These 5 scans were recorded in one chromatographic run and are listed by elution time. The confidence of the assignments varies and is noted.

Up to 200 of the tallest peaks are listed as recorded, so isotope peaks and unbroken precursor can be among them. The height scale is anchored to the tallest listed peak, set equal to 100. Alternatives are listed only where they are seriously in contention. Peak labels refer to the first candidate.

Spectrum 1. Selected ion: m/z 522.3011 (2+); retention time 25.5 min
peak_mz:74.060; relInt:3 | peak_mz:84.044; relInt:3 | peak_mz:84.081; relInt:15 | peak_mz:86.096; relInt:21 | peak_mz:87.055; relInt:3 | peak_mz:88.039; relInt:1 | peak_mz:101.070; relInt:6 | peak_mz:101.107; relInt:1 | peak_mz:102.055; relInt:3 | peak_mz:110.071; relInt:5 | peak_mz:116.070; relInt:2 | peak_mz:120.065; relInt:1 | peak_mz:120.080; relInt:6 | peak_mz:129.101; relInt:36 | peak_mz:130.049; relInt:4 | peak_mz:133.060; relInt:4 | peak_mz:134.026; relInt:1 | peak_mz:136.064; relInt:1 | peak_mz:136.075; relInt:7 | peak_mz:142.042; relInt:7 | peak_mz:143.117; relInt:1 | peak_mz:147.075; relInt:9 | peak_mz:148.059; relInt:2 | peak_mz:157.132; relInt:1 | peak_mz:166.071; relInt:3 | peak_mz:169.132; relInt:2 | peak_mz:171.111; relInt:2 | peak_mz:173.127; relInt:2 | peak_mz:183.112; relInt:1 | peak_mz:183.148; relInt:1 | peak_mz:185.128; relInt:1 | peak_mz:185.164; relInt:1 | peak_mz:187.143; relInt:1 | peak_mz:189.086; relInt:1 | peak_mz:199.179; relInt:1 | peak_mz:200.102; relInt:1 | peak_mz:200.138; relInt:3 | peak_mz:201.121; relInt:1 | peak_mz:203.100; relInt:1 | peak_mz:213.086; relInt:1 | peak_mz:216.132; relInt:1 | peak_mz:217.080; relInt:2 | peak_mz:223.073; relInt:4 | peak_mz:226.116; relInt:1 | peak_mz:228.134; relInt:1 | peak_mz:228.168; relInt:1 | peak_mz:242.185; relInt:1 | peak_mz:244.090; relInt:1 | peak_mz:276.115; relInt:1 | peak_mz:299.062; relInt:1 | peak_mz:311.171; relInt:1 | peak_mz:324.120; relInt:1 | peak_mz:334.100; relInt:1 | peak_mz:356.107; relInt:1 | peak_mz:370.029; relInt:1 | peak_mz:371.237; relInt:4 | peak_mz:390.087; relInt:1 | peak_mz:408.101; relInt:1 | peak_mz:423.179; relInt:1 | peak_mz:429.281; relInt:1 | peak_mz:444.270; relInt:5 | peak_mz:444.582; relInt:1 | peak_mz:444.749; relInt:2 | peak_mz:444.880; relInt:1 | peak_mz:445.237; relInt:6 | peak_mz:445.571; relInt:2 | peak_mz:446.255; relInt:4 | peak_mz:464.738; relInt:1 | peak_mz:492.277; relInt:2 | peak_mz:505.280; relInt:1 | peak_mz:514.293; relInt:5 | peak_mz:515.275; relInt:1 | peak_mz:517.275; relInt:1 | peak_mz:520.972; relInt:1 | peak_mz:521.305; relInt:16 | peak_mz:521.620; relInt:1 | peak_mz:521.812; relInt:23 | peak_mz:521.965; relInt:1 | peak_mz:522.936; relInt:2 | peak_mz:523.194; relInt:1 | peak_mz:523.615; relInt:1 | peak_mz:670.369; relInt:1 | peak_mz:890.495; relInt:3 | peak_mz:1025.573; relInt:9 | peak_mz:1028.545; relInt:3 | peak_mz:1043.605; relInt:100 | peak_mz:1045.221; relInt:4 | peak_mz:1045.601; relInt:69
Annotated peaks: -
Sequences that fit: unknown
Observed mass: 1042.588 Da

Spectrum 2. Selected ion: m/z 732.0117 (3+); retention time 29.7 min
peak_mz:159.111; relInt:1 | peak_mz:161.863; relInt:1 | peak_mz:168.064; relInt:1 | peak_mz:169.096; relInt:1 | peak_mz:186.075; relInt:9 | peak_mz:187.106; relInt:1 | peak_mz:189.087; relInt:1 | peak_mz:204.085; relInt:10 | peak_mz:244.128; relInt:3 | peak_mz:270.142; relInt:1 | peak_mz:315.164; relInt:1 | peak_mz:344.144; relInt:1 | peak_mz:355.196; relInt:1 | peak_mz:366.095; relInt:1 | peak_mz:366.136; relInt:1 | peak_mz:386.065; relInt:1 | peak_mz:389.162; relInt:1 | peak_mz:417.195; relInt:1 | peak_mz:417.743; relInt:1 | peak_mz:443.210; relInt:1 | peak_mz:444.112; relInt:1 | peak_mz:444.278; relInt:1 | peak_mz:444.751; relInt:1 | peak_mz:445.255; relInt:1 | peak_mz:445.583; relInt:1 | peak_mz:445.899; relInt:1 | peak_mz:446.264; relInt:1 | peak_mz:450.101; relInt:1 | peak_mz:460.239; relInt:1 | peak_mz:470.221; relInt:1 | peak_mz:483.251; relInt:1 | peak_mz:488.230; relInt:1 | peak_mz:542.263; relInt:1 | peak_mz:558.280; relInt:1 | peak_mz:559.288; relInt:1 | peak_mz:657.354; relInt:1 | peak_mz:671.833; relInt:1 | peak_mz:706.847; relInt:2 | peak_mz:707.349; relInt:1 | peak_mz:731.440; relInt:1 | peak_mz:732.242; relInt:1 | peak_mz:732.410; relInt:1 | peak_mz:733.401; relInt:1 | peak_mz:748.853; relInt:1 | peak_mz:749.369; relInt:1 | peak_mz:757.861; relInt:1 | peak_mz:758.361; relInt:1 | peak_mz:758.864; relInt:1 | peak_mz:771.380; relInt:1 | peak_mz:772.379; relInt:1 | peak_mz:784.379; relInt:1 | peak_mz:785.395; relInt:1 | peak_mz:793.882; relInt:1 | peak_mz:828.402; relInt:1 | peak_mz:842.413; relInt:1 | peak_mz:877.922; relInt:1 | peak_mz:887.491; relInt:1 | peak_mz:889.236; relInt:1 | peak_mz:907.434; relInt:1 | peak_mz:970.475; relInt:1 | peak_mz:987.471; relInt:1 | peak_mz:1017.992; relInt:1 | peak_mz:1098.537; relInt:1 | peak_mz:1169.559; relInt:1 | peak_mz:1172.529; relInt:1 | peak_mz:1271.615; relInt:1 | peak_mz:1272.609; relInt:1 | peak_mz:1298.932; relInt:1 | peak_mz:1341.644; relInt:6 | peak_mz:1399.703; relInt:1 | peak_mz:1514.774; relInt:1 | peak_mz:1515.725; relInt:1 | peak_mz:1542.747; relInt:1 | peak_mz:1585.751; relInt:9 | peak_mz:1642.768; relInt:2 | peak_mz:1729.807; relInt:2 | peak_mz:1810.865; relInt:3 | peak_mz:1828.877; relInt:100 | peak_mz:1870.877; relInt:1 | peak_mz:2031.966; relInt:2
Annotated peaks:
187.106,y2 +PA
1828.877,y18
1172.529,b12
169.096,y2-H2O
1810.865,y18-H2O
417.195,b9-H2O²⁺
Sequences that fit:
1. NGGHLIGDSSYARVGDSSFSPA	0.20
2. CDFINSKTNSKSFEAGVAEF	0.05
Another sequence also explains some of the peaks.
Observed mass: 2193.013 Da

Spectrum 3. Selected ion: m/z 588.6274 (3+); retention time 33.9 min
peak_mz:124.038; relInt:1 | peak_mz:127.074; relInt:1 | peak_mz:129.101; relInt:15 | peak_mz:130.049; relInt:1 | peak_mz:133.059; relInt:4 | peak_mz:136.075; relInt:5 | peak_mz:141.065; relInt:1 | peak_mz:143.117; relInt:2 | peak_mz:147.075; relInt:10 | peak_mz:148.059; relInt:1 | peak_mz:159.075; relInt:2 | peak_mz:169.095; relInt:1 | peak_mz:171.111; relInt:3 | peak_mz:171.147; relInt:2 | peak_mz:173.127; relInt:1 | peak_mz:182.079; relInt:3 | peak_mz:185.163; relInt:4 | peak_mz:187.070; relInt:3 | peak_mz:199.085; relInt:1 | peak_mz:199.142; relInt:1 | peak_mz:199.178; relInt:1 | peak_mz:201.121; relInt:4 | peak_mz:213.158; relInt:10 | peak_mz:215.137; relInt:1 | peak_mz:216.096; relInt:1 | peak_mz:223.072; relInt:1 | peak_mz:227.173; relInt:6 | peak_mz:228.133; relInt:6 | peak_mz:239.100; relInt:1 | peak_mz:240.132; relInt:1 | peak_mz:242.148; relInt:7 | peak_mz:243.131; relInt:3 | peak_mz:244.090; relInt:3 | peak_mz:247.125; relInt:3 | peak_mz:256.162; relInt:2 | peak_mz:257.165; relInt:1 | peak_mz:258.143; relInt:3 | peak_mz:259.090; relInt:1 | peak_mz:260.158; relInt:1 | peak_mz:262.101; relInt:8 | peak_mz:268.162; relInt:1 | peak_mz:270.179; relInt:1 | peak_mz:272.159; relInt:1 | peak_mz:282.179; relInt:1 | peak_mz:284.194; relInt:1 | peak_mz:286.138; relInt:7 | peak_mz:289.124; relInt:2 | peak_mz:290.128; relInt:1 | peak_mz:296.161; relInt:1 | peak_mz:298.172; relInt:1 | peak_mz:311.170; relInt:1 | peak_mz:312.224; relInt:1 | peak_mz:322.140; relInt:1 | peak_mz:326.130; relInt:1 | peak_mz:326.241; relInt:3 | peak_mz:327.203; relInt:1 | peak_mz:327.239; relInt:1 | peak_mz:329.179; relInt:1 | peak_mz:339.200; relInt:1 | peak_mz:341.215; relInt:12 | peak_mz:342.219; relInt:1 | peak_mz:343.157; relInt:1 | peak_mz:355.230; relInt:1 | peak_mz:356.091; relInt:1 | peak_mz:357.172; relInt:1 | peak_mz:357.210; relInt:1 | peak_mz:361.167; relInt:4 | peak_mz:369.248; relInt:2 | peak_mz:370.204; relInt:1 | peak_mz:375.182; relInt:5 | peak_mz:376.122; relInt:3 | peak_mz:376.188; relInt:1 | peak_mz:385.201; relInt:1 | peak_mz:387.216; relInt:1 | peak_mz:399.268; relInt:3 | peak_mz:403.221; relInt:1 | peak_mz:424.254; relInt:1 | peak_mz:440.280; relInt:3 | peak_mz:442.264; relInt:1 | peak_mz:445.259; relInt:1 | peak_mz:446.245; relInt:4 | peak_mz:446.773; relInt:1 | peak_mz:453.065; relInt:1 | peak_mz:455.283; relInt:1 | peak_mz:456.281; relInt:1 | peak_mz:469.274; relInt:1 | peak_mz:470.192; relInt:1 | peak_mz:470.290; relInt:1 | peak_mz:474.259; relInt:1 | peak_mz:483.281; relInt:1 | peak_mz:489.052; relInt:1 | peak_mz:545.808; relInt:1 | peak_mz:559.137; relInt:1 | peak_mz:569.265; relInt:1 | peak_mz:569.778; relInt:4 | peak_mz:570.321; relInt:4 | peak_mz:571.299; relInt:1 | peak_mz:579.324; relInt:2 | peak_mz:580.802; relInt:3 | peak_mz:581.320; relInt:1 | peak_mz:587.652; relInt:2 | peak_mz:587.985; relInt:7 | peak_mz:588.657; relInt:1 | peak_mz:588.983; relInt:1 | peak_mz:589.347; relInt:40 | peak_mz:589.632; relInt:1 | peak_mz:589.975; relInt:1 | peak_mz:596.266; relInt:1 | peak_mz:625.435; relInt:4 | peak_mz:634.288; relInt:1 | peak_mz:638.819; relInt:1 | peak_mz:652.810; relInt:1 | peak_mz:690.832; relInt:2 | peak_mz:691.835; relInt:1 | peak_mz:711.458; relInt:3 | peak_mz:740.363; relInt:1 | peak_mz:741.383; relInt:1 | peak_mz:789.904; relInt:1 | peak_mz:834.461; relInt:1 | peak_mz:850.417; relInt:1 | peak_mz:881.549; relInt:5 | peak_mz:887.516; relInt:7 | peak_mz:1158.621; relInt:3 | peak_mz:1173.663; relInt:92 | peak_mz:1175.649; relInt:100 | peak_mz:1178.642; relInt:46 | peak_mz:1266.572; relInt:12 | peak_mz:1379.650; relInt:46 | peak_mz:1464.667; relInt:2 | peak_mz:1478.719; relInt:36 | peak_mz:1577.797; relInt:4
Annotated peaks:
147.075,y2 +AG
470.192,y5 +HEG
569.265,y12²⁺
1266.572,y13 +E
1379.650,y14 +I
1478.719,y15 +V
1577.797,y16 +V
187.070,b2 +AD
286.138,b3 +V
385.201,b4 +V
159.075,a2
258.143,a3
357.210,a4
312.224,VVI internal
Sequences that fit:
1. ADVVIEARSGPQAHEGAG	0.65
Observed mass: 1762.860 Da

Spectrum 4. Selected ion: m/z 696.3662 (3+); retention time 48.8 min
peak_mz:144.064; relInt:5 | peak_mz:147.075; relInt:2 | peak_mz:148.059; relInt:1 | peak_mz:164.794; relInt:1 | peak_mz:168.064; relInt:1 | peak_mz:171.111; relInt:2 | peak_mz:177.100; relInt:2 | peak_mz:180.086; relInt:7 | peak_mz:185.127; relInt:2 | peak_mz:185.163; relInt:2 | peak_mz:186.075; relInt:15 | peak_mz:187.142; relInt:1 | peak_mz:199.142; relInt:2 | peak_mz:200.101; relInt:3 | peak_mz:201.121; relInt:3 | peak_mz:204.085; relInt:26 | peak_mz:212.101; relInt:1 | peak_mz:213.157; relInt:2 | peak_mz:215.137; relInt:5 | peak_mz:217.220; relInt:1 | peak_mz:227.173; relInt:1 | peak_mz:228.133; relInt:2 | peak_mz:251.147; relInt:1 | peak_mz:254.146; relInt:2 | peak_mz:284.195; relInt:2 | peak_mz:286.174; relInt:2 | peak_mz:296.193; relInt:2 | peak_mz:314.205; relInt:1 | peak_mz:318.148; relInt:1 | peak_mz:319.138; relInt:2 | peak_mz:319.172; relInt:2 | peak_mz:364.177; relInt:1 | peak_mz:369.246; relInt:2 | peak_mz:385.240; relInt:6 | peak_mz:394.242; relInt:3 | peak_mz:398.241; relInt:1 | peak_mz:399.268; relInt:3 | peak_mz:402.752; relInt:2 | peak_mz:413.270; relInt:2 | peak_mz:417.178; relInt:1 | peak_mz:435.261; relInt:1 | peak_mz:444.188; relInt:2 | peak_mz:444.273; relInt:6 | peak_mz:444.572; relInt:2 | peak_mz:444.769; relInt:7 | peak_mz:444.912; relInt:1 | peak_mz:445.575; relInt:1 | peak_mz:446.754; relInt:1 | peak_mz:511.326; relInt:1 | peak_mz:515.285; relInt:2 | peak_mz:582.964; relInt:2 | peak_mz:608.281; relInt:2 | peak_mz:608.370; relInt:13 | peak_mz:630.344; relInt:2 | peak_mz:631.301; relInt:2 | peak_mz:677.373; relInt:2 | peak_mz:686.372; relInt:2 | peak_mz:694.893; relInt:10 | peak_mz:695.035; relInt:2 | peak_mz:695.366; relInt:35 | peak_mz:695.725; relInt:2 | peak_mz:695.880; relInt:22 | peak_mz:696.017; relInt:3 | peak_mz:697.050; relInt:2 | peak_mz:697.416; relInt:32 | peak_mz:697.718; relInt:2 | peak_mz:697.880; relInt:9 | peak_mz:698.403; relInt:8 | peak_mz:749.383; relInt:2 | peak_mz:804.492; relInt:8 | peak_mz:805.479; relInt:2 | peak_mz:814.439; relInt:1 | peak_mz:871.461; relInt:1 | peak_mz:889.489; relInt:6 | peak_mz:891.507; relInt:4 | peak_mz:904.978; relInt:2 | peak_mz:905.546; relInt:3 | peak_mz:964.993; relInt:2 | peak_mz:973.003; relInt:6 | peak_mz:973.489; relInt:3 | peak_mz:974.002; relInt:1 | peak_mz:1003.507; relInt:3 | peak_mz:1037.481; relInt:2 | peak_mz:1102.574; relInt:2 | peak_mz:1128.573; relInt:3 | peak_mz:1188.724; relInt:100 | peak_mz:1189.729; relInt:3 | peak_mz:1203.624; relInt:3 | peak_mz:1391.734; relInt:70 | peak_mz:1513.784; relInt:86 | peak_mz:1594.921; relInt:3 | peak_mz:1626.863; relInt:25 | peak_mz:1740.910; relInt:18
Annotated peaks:
1003.507,y9
1102.574,y10 +V
1203.624,y11 +T
1513.784,y14 +PNV
1626.863,y15 +L
1740.910,y16 +N
973.003,y18²⁺ +GF
200.101,b3 +AAG
444.188,b5-NH3
319.138,GFN internal
Sequences that fit:
1. AAGFNLPNVTVEDQGKNKGK	0.90
Mods: none
Observed mass: 2086.077 Da

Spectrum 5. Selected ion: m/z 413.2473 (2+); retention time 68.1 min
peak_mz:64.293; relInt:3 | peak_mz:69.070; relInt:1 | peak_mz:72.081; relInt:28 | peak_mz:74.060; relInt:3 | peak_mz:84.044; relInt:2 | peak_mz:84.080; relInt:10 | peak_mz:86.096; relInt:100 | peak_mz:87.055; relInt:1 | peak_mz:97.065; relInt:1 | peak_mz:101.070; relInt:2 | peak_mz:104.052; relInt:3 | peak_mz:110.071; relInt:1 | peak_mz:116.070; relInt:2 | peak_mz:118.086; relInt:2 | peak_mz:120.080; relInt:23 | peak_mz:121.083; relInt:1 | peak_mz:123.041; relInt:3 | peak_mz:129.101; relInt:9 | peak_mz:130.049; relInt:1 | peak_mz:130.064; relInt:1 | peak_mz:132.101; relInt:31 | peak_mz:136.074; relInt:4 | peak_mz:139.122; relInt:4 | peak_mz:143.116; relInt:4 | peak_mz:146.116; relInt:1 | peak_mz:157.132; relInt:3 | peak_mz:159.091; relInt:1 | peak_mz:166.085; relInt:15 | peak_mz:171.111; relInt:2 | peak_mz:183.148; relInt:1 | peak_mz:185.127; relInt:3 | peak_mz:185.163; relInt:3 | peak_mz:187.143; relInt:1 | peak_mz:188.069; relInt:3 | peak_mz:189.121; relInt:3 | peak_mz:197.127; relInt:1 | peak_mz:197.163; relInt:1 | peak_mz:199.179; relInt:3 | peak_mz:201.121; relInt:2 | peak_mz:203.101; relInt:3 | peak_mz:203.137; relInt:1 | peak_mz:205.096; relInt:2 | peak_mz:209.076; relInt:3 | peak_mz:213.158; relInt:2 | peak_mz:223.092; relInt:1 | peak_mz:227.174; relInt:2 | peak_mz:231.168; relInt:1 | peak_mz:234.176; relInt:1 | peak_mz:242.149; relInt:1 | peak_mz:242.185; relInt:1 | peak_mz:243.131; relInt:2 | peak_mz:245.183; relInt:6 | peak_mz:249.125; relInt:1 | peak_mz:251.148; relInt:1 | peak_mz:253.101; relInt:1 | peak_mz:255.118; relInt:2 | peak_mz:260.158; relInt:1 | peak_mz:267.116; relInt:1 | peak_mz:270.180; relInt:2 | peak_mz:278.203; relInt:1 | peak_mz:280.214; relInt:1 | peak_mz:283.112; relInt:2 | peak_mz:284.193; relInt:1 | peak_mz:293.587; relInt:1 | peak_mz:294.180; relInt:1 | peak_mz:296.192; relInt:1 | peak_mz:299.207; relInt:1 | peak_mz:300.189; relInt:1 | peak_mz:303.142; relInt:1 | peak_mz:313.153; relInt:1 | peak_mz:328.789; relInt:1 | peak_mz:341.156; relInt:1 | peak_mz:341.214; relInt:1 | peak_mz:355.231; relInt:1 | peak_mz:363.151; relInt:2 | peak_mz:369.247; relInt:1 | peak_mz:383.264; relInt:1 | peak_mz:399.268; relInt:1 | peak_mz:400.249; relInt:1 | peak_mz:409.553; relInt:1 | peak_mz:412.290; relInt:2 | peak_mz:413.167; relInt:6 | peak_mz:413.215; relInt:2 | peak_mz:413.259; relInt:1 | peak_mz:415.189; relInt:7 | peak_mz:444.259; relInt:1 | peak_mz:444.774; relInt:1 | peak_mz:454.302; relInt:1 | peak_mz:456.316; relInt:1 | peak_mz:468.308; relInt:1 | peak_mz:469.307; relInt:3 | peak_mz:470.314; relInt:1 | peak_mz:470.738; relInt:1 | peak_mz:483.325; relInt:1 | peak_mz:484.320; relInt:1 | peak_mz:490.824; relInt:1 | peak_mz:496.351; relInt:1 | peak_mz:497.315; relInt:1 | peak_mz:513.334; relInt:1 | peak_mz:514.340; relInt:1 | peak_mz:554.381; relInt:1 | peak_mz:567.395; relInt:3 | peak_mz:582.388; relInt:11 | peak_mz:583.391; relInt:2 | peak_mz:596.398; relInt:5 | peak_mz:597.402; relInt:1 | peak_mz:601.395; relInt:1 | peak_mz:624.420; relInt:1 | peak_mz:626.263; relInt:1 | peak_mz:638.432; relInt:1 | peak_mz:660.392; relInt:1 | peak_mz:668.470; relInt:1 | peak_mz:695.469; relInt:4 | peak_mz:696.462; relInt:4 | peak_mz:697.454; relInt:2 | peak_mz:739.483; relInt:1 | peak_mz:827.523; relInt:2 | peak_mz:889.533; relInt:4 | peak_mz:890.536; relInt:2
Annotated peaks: -
Sequences that fit: unknown
Observed mass: 824.480 Da

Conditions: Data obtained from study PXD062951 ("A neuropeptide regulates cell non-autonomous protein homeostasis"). The biological material was derived from Caenorhabditis elegans. Frozen worm pellets homogenized in 90:9:1 methanol/water/acetic acid, sonicated, delipidated with hexane, size-exclusion filtered (>700 Da) and C18 desalted; peptidomics on a Q Exactive. Sample details: material: whole worms (adult hermaphrodites); time: day 2 of adulthood; medium: liquid culture with E. coli OP50; extract: methanol/water/acetic acid peptide extract, delipidated, size-excluded, C18 desalted. Digestion protocol: none (no protease). Instrument = Q Exactive.